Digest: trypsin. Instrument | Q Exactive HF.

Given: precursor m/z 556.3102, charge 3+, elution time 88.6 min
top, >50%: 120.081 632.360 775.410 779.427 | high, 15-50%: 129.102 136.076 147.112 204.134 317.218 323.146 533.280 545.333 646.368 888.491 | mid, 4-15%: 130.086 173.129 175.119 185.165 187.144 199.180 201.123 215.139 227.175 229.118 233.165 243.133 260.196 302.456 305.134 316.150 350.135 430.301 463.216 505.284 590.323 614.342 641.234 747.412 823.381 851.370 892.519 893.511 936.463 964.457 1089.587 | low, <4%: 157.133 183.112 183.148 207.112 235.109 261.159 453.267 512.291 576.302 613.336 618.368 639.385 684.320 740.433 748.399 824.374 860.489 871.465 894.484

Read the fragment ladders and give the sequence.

Given a precursor m/z of 556.3102 and a charge of 3+, the neutral mass equals 1665.909 Da.

y series | from C-terminus | start H2O + H+ (19.018):
y1 147.112: +128.094 = K
y2 204.134: +57.022 = G
y3 317.218: +113.084 = L/I
y4 430.301: +113.083 = L/I
y5 545.333: +115.032 = D
y6 632.360: +87.027 = S
y7 779.427: +147.067 = F
y8 892.519: +113.092 = L/I
The last y ion falls 774.40 short of MH+, which corresponds to a gap, left open

Start at 1.007 (a proton) and follow the b series from the N-terminus:
b? 323.146: +322.139 = a gap, left open
b? 533.280: +210.134 = possibly L/I + P (order not shown)
b? 646.368: +113.088 = L/I
b? 775.410: +129.042 = E
b? 888.491: +113.081 = L/I

From these steps alone: (322.139 Da)(210.134 Da)LELFSDLLGK. Any L could be I.

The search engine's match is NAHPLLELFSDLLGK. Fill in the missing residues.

322.139: NAH, 322.139 by calculation
210.134: PL, 210.137 by calculation
Peptide mass: 1665.909 Da (calculated).

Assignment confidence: 99%
What each peak is:
| m/z | ion |
|---|---|
| 147.11 | y1 |
| 204.13 | y2 |
| 317.22 | y3 |
| 430.30 | y4 |
| 545.33 | y5 |
| 632.36 | y6 |
| 779.43 | y7 |
| 892.52 | y8 |
| 323.15 | b3 |
| 533.28 | b5 |
| 646.37 | b6 |
| 775.41 | b7 |
| 888.49 | b8 |
| 129.10 | y1-H2O |
| 130.09 | y1-NH3 |
| 614.34 | y6-H2O |
| 305.13 | b3-H2O |
| 871.47 | b8-NH3 |
| 505.28 | a5 |
| 618.37 | a6 |
| 747.41 | a7 |
| 199.18 | int(LL-CO) |
| 201.12 | int(DL-CO) |
| 207.11 | int(FS-CO) |
| 215.14 | int(LE-CO) |
| 227.18 | int(LL) |
| 229.12 | int(DL) |
| 233.17 | int(LF-CO) |
| 235.11 | int(FS) |
| 243.13 | int(LE) |
| 261.16 | int(LF) |
| 316.15 | int(SDL) |
| 350.14 | int(FSD) |
| 453.27 | int(PLLE) |
| 463.22 | int(LFSD) |
| 120.08 | immonium F |